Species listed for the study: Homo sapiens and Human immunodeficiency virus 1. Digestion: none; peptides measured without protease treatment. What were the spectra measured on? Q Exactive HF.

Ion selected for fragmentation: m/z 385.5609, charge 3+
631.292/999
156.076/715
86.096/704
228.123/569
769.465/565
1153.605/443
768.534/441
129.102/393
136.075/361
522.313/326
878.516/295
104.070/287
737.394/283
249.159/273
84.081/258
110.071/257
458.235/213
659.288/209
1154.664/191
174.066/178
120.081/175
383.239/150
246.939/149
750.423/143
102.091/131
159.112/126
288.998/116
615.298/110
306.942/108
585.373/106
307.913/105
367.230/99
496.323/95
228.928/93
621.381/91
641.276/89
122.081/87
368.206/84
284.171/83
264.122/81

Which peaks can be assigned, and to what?
84.081 -> K-NH3 immonium, 86.096 -> L/I immonium, 110.071 -> H immonium, 136.075 -> Y immonium, 249.159 -> a2, 522.313 -> y4, 621.381 -> y5, 750.423 -> y6, 878.516 -> y7, 1154.664 -> precursor

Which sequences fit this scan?
YIKEVPRHL
Certainty: high

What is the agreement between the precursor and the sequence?
A theoretical m/z of 385.5609 puts the error at +0.1 ppm.